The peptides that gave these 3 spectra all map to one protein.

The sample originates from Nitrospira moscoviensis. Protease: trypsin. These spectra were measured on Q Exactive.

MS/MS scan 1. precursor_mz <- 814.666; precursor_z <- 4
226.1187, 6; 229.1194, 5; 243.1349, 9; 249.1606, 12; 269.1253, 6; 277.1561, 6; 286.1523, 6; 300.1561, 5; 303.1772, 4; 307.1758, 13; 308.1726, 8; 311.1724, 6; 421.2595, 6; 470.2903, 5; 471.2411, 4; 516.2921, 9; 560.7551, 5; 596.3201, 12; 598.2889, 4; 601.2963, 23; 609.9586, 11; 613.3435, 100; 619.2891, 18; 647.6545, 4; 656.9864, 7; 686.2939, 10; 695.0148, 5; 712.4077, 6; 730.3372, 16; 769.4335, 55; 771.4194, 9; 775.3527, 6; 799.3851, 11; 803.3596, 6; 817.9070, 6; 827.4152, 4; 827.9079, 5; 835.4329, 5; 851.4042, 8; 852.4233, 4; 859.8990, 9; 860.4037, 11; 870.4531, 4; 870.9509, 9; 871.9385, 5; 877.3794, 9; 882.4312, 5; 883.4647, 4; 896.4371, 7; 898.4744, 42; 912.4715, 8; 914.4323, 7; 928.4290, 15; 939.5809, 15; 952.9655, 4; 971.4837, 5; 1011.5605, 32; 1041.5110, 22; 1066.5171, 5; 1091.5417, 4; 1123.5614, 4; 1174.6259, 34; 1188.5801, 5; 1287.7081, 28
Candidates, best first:
1. ERSIDEM(ox)KDADELIGHILYLEGVPNVQR (near certain)
Peaks accounted for:
229.1194  int ID
243.1349  int EL
249.1606  int LY-CO
269.1253  b2-NH3
277.1561  int LY
286.1523  b2
300.1561  int LEG
303.1772  y2
307.1758  y5^2+
308.1726  int IGH
311.1724  int VPN
421.2595  int LIGH
516.2921  y4
560.7551  b9^2+
596.3201  y5-NH3
601.2963  b5
613.3435  y5
619.2891  b16^3+
656.9864  b17^3+
712.4077  y6
730.3372  b6
769.4335  y7
859.8990  b15^2+
860.4037  b15^2+ isotope
877.3794  b7
898.4744  y8
928.4290  b16^2+
1011.5605  y9
1041.5110  b18^2+
1174.6259  y10
1287.7081  y11

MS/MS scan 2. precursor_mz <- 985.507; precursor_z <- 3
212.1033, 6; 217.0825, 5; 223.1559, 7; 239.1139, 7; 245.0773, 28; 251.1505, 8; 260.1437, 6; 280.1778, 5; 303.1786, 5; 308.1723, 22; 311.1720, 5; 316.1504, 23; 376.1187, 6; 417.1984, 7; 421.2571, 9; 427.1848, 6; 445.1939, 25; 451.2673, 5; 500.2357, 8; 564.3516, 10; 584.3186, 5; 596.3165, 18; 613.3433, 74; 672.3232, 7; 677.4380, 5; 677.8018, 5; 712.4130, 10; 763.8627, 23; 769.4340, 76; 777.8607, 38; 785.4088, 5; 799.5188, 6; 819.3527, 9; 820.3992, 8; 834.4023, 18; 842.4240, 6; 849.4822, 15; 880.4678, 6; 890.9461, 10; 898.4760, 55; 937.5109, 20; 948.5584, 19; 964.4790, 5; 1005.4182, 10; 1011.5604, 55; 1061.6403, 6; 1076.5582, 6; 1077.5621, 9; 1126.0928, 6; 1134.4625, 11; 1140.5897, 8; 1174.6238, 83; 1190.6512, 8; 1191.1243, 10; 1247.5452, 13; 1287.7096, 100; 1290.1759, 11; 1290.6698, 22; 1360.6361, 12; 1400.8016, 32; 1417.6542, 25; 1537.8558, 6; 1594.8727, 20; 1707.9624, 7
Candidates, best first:
1. SIDEMKDADELIGHILYLEGVPNVQR (near certain)
Peaks accounted for:
212.1033  int PN
217.0825  int DE-CO
223.1559  int HI-CO
245.0773  int DE
251.1505  int HI
260.1437  int MK
303.1786  y2
308.1723  int IGH
311.1720  int VPN
316.1504  b3
376.1187  int DEM
417.1984  a4
421.2571  int LIGH
427.1848  b4-H2O
445.1939  b4
596.3165  y5-NH3
613.3433  y5
712.4130  y6
769.4340  y7
777.8607  b14^2+
819.3527  b7
834.4023  b15^2+
880.4678  y8-H2O
890.9461  b16^2+
898.4760  y8
1005.4182  b9
1011.5604  y9
1126.0928  y20^2+
1134.4625  b10
1174.6238  y10
1247.5452  b11
1287.7096  y11
1360.6361  b12
1400.8016  y12
1417.6542  b13
1537.8558  y13
1594.8727  y14
1707.9624  y15
Probably co-isolated: HTLVLIDGVIVNSPTTGAYDFGNLTAENIDRIEILR, 4+, precursor 985.78. Ions: b2 239.1139, b4 451.2673, b5 564.3516, b6 677.4380, y6 799.5188, b8 849.4822, b9 948.5584, b10 1061.6403

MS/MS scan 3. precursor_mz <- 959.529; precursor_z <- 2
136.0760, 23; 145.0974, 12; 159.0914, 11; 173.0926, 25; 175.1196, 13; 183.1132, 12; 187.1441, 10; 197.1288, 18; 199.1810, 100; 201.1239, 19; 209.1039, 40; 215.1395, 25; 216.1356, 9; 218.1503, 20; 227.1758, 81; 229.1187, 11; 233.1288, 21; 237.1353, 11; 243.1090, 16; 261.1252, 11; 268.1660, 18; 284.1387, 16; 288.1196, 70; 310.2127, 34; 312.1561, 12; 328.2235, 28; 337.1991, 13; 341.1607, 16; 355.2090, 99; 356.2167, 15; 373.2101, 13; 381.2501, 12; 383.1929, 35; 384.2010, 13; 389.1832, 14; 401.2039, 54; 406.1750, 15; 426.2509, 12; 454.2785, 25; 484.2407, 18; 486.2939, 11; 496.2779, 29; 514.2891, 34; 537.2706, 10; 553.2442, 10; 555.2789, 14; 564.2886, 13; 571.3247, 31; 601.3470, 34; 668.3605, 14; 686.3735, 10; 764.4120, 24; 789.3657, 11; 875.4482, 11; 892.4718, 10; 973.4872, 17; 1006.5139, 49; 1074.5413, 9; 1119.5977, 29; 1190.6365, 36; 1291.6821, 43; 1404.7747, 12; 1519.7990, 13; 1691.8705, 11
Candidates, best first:
1. ILTADLTAINQYFVHAK (near certain)
Peaks accounted for:
136.0760  imm Y
145.0974  int TA-CO
173.0926  int TA
187.1441  int LT-CO
197.1288  int LT-H2O
199.1810  a2
201.1239  y2-NH3
209.1039  int HA
215.1395  int LT
218.1503  y2
227.1758  b2
229.1187  int DL
237.1353  int VH
243.1090  int NQ
288.1196  int TAD
310.2127  b3-H2O
328.2235  b3
337.1991  y3-H2O
355.2090  y3
381.2501  b4-H2O
384.2010  int FVH
401.2039  int LTAD
406.1750  int NQY
454.2785  y4
486.2939  a5
496.2779  b5-H2O
514.2891  b5
553.2442  int NQYF
601.3470  y5
764.4120  y6
875.4482  y7-NH3
892.4718  y7
1006.5139  y8
1119.5977  y9
1190.6365  y10
1291.6821  y11
1404.7747  y12
1519.7990  y13
1691.8705  y15

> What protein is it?
Bacterioferritin (bfrB, A0A0K2G8K8).

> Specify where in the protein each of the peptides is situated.
ILTADLTAINQYFVHAK (14-30), ERSIDEMKDADELIGHILYLEGVPNVQR (46-73), SIDEMKDADELIGHILYLEGVPNVQR (48-73).

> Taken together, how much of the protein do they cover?
Coverage by residue: 45 of 158 (28%).